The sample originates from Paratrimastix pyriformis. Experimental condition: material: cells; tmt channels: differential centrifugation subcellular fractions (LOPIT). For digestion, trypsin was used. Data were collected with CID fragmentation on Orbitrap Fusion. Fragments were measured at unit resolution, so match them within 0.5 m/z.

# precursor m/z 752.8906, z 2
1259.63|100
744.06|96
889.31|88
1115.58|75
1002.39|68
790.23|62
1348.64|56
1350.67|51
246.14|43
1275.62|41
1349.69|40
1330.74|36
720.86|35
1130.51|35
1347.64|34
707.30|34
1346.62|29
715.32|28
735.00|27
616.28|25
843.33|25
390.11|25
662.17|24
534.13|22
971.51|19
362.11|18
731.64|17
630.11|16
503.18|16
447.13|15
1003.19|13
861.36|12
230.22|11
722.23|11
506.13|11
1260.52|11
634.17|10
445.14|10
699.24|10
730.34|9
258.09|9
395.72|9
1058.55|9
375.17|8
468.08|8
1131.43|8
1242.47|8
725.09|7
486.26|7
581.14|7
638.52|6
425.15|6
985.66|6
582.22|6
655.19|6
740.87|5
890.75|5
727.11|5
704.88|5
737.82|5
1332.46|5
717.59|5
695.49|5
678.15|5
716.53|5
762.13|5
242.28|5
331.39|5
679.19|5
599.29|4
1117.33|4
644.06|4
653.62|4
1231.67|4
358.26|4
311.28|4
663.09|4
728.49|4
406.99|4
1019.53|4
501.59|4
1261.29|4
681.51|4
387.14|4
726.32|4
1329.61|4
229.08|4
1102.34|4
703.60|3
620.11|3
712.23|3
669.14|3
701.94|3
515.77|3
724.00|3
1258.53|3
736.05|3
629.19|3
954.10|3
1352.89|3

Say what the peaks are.
246.14,y2 +AR
375.17,y3 +E
503.18,y4 +Q
616.28,y5 +L
715.32,y6 +V
843.33,y7 +Q
971.51,y8 +Q
1058.55,y9 +S
1115.58,y10 +G
390.11,b1 +[TMT6plex]-C[Carbamidomethyl]
447.13,b2 +G
534.13,b3 +S
662.17,b4 +Q
790.23,b5 +Q
889.31,b6 +V
1002.39,b7 +L
1130.51,b8 +Q
1259.63,b9 +E
229.08,y2-NH3
599.29,y5-NH3
1242.47,b9-NH3
362.11,a1
506.13,a3
634.17,a4
861.36,a6
744.06,parent-H2O(2+)
663.09,b4+i
1131.43,b8+i
1260.52,b9+i

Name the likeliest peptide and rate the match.
  [TMT6plex]-C[Carbamidomethyl]GSQQVLQEAR | 0.99